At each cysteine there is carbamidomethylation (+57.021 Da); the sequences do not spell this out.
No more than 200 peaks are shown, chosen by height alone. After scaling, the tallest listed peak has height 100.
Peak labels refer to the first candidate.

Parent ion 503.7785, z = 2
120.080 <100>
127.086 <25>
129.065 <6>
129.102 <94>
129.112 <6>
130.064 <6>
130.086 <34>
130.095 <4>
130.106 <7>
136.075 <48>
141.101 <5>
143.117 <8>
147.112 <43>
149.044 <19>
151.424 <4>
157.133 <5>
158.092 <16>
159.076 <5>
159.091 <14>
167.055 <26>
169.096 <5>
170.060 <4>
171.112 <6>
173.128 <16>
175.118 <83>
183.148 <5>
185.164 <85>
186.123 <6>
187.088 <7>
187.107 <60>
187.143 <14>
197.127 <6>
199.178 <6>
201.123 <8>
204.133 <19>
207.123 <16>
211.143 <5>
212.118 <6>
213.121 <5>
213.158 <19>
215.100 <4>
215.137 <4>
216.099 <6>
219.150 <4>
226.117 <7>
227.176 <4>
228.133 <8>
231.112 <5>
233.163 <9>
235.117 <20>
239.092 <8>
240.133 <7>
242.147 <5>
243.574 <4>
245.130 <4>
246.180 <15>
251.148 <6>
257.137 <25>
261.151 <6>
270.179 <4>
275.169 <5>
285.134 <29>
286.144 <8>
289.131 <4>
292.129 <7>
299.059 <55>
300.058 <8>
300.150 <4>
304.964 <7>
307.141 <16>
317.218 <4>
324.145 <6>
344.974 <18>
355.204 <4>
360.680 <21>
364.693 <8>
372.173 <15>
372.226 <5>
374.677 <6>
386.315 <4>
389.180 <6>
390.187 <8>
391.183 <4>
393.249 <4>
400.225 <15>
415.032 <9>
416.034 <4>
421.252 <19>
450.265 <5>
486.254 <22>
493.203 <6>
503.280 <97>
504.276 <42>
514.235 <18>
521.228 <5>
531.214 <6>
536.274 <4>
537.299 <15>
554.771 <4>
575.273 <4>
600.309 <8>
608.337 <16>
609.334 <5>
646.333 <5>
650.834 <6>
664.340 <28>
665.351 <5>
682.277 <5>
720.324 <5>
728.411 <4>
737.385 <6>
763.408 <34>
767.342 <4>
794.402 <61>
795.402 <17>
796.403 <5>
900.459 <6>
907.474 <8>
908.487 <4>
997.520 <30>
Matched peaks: 147.112 y1 +K; 246.180 y2 +V; 393.249 y3 +F; 450.265 y4 +G; 537.299 y5 +S; 608.337 y6 +A; 737.385 y7 +E; 794.402 y8 +G; 907.474 y9 +L; 213.158 b2 +VL; 270.179 b3 +G; 129.102 y1-H2O; 130.086 y1-NH3; 360.680 y7-NH3 2+; 185.164 a2; 216.099 int. ASG; 292.129 int. SGF; 120.080 Imm-F; 795.402 y8 isotope; 796.403 y8 2nd isotope
Top hit: VLGEASGFVK
Match confidence: confident
Modifications: none
Calculated monoisotopic mass: 1005.5495 Da
Precursor mass error: -7.0 ppm
Matched intensity: 31%
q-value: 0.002
Organism: Mus musculus
Precursor neutral mass: 1005.542 Da
Stretches of unproven order: none

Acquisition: The material is from Mus musculus. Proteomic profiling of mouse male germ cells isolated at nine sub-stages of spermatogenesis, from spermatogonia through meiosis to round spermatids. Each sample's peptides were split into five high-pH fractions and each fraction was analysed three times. Experimental condition: material: male germ cells; fraction: fraction 3. Peptides were generated by digestion with trypsin. Instrument: Q Exactive HF; fragmentation: HCD.